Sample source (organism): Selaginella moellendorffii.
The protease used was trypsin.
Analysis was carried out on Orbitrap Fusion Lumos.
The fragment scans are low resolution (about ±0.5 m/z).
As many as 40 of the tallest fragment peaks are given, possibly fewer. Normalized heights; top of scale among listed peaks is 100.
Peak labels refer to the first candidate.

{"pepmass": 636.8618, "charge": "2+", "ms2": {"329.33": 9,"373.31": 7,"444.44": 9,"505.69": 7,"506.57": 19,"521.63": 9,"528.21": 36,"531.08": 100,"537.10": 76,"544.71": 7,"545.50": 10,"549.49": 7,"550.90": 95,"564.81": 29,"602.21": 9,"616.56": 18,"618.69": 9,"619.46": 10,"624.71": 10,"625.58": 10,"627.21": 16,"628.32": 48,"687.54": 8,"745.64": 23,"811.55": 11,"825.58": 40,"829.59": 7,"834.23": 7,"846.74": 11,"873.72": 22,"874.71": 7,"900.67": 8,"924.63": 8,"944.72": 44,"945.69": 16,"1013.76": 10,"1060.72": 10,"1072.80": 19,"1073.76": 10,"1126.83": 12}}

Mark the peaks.
y4 444.44, y5 +T 545.50, y6 +A 616.56, y7 +E 745.64, y8 +Q 873.72, y9 +A 944.72, y10 +Q 1072.80, y10++ 537.10, b3 +SIQ 329.33, b8 829.59, b9 +A 900.67, b10 +L 1013.76, b11 +L 1126.83, b8-H2O 811.55, precursor-H2O++ 628.32, y8 isotope 874.71, y9 isotope 945.69, y10 isotope 1073.76

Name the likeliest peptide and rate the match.
SIQAQEATALLK
How sure: very high

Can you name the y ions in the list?
y4, y5, y6, y7, y8, y9 and y10.

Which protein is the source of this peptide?
Uncharacterized protein (SELMODRAFT_84291, D8R4N5), residues 141 to 152.

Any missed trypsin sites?
None were missed.